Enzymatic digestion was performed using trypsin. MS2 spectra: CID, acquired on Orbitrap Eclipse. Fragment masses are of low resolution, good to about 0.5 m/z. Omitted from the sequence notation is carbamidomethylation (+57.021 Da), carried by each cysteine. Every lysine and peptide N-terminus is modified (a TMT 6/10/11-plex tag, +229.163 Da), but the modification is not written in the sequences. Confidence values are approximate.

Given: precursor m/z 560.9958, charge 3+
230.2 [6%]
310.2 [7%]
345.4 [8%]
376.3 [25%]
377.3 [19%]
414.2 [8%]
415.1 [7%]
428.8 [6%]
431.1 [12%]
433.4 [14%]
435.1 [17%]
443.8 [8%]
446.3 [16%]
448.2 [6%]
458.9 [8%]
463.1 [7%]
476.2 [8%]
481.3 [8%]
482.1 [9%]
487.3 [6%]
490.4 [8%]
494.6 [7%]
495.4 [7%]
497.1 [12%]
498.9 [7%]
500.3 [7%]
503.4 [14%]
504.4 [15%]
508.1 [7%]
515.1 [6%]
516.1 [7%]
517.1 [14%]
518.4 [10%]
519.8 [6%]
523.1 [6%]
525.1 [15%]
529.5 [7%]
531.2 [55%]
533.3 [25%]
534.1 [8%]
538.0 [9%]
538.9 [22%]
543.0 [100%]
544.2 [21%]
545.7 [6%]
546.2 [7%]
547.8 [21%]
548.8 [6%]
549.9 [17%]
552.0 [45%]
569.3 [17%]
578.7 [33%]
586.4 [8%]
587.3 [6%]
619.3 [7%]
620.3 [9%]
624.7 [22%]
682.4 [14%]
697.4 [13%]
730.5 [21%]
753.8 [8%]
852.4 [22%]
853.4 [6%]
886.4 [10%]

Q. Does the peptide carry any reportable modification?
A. None to report.

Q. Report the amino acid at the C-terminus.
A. Arginine, written R.

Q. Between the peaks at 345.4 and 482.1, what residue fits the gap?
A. Subtraction gives 136.7, which matches the residue mass of histidine (H) (137.1).

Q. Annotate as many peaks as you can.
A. y3 at 345.4; b6(2+) at 443.8; y9(2+) at 476.2; y4 at 482.1; b7(2+) at 500.3; b8-H2O(2+) at 547.8; y5 or y10(2+) at 569.3; y6 at 682.4; b11(2+) at 697.4; b4 at 730.5; b12(2+) at 753.8; y8 at 852.4; y8 M+1 at 853.4; b6 at 886.4

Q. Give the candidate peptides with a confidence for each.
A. LSNWVGILSHGLR (99%)

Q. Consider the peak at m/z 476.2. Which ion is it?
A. Peak m/z 476.2 -> y9(2+): the last 9 residues (VGILSHGLR), charge 2+.

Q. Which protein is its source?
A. Poly [ADP-ribose] polymerase 2 (Parp2, O88554), residues 408 to 420.